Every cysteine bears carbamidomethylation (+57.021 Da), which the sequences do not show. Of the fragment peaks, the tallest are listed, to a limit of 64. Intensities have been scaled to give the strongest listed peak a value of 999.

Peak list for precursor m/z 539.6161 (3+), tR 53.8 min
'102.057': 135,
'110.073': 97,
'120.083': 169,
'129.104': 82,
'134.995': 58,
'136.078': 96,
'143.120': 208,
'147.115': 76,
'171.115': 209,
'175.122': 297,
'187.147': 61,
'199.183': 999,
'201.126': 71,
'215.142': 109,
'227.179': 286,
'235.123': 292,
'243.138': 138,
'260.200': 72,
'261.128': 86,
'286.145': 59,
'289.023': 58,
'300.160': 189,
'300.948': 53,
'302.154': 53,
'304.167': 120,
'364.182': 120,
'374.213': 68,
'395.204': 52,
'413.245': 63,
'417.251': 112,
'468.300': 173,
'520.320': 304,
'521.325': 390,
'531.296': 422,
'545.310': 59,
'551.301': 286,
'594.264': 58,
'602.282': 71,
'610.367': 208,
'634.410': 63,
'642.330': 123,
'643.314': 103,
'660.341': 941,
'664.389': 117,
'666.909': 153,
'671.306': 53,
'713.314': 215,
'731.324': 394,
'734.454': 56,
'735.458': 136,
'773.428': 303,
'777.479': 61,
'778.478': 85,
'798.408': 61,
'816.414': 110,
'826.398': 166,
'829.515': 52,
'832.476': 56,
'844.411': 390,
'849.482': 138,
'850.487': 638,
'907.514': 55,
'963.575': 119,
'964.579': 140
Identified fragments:
m/z 175.122: y1 +R
m/z 304.167: y2 +E
m/z 417.251: y3 +L
m/z 531.296: y4 +N
m/z 660.341: y5 +E
m/z 773.428: y6 +I
m/z 235.123: b2 +HP
m/z 602.282: b5 +FYG
m/z 731.324: b6 +E
m/z 844.411: b7 +L
m/z 642.330: y5-H2O
m/z 643.314: y5-NH3
m/z 364.182: b3-H2O
m/z 713.314: b6-H2O
m/z 826.398: b7-H2O
m/z 816.414: a7
m/z 300.160: GEL internal
m/z 413.245: GELI internal
m/z 594.264: PFYGE internal
m/z 102.057: imm(E)
m/z 110.073: imm(H)
m/z 120.083: imm(F)
m/z 136.078: imm(Y)
Likeliest peptide: HPFYGELIENLER
ID confidence: 0.99
Other candidates: none
PTMs: none | Formula: C74H109N19O22 | Theoretical neutral mass: 1615.7995 Da | Precursor error: +16.7 ppm | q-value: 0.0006 | Precursor neutral mass: 1615.826 Da | Order not fixed by the main ion series: H1-P2, F3-G5

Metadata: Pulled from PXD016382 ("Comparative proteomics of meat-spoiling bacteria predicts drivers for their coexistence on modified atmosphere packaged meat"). The sample: material: bacterial cells; medium: meat simulation medium; time: exponential growth phase. Protein digestion was performed with trypsin. The spectra come from Q Exactive HF-X, and fragmentation was by HCD.